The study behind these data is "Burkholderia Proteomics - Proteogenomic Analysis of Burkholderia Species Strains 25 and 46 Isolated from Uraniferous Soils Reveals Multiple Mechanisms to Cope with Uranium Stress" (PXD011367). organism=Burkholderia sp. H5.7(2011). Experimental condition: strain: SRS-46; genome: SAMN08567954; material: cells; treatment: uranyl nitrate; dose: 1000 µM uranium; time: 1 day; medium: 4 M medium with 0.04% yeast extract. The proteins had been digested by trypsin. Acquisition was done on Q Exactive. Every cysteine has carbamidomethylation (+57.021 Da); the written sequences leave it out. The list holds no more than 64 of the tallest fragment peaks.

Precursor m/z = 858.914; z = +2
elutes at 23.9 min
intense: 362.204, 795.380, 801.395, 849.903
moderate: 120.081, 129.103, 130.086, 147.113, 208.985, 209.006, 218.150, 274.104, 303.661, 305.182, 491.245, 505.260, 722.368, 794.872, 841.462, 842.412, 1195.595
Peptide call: DGTFTYAGRKDEASAK (prob. 90%)
Precursor neutral mass: 1715.813 Da; Order not fixed by the main ion series: G2-T3, F4-T5, Y6-D11, E12-A13
Peaks accounted for:
147.11: y1+
218.15: y2+
305.18: y3+
505.26: y5+
1195.60: y11+
722.37: y13++
801.40: y15++
274.10: b3+
129.10: y1-H2O+
130.09: y1-NH3+
849.90: precursor-H2O++
120.08: imm(F)